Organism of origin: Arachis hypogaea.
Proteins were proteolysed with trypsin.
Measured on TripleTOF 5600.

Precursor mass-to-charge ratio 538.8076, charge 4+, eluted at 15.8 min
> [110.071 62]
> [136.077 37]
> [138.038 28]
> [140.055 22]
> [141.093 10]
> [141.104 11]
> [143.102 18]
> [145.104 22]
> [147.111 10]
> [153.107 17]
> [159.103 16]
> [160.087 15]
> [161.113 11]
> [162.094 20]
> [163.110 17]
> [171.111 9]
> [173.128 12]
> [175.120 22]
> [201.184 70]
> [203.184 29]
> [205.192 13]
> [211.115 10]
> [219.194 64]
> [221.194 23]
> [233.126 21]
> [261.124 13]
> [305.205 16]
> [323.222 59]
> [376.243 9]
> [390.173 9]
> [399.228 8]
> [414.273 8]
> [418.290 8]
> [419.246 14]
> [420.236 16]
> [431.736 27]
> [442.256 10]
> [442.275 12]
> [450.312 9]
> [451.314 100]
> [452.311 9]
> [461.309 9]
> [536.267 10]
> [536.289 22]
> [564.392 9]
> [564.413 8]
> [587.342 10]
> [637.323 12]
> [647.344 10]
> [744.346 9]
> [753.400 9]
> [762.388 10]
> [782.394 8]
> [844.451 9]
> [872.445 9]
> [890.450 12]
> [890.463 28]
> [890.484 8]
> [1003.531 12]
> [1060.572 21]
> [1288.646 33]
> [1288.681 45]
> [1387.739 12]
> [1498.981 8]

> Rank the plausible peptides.
#1 [+304.2054]-PSYTHIGIDVNSIK[+304.2054] - 99%

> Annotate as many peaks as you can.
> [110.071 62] H immonium
> [136.077 37] Y immonium
> [138.038 28] ?
> [140.055 22] ?
> [141.093 10] ?
> [141.104 11] ?
> [143.102 18] ?
> [145.104 22] ?
> [147.111 10] ?
> [153.107 17] ?
> [159.103 16] ?
> [160.087 15] ?
> [161.113 11] ?
> [162.094 20] ?
> [163.110 17] ?
> [171.111 9] ?
> [173.128 12] ?
> [175.120 22] ?
> [201.184 70] ?
> [203.184 29] ?
> [205.192 13] ?
> [211.115 10] ?
> [219.194 64] ?
> [221.194 23] ?
> [233.126 21] ?
> [261.124 13] ?
> [305.205 16] ?
> [323.222 59] ?
> [376.243 9] ?
> [390.173 9] ?
> [399.228 8] ?
> [414.273 8] ?
> [418.290 8] ?
> [419.246 14] ?
> [420.236 16] ?
> [431.736 27] ?
> [442.256 10] ?
> [442.275 12] ?
> [450.312 9] ?
> [451.314 100] y1
> [452.311 9] ?
> [461.309 9] a2
> [536.267 10] ?
> [536.289 22] ?
> [564.392 9] y2
> [564.413 8] ?
> [587.342 10] b8²⁺
> [637.323 12] ?
> [647.344 10] ?
> [744.346 9] ?
> [753.400 9] b4
> [762.388 10] ?
> [782.394 8] ?
> [844.451 9] ?
> [872.445 9] b5-H2O
> [890.450 12] ?
> [890.463 28] b5
> [890.484 8] ?
> [1003.531 12] b6
> [1060.572 21] b7
> [1288.646 33] ?
> [1288.681 45] b9
> [1387.739 12] b10
> [1498.981 8] ?

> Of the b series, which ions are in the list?
b4, b5, b6, b7, b8, b9 and b10.

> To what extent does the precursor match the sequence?
Theoretical m/z = 538.8110, thus error = -6.3 ppm.

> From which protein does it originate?
Legume lectin domain-containing protein (Ahy_A09g041451, A0A445BCT0), residues 164 to 177 (shared; other genes: 1).

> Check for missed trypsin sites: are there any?
There are none.